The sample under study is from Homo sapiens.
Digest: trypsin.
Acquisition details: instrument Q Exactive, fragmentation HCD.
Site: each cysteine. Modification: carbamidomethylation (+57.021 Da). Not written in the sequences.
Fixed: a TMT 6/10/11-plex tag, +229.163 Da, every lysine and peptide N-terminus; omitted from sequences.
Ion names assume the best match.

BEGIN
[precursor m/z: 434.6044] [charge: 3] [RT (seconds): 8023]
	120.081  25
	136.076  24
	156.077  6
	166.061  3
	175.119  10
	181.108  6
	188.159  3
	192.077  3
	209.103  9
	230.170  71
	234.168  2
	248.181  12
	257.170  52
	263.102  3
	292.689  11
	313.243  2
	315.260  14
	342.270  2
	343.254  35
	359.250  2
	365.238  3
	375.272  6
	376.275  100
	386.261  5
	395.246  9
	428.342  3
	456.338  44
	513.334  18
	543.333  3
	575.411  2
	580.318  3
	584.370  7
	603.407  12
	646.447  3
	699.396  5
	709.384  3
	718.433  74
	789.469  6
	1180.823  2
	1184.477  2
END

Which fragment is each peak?
120.081 imm. F; 181.108 AH-CO internal; 209.103 AH internal; 230.170 whole tag; 257.170 y2^2; 263.102 FD internal; 292.689 y3^2; 315.260 a1; 343.254 b1; 359.250 y1-NH3; 376.275 y1; 428.342 a2; 456.338 b2; 513.334 y2; 575.411 a3; 584.370 y3; 603.407 b3; 699.396 y4; 718.433 b4; 789.469 b5

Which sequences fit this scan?
LLFDAHK, probability 0.99

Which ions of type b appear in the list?
b1, b2, b3, b4 and b5.

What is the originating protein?
EH domain-containing protein 2 (EHD2, Q9NZN4), residues 187 to 193; number of other genes with the same peptide: 3.

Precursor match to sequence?
Against the calculated m/z of 434.6042, the error is +0.4 ppm.